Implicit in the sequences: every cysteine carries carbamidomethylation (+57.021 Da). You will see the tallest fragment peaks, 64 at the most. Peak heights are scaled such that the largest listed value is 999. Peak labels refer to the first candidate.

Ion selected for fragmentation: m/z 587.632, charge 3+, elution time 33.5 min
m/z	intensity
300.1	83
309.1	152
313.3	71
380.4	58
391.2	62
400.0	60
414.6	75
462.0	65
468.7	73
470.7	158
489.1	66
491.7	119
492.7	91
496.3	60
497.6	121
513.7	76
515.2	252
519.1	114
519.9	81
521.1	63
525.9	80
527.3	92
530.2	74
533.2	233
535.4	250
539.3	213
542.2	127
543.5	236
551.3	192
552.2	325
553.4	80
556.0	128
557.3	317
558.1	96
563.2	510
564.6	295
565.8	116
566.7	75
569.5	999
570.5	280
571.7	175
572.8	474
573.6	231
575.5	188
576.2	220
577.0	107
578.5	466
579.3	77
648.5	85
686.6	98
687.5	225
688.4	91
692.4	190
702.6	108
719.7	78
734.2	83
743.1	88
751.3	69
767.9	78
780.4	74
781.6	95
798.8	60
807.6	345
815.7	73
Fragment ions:
  692.4 y6
  572.8 y9(2+)
  309.1 b5(2+)
  780.4 b6
  470.7 b7(2+)
  535.4 b8(2+)
Peptide call: HTHIQYCELNAIQK(+6.02)
Estimated probability: 98%
Not ruled out: none
Molecular formula: C70[13C]6H119N23O23S | Matched intensity: 12% | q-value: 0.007 | Neutral mass: 1759.874 Da

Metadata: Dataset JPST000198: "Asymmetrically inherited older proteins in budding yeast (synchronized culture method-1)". Sampled organism(s): Saccharomyces cerevisiae. The study looks for older proteins that are asymmetrically kept by budding yeast mother cells during division. Cells were synchronized in G1 with alpha-factor mating pheromone, then grown through one cycle while newly made proteins were labelled with a stable isotope amino acid. Mother and daughter cells were then separated and analysed in three datasets, each split into fractions. Sample conditions: material: mother cells; treatment: alpha-factor synchronization; time: one cell cycle after G1 release; fraction: fraction 14. Digestion of the proteins employed trypsin. Instrument: LTQ Orbitrap. The fragment scans are low resolution (about ±0.5 m/z).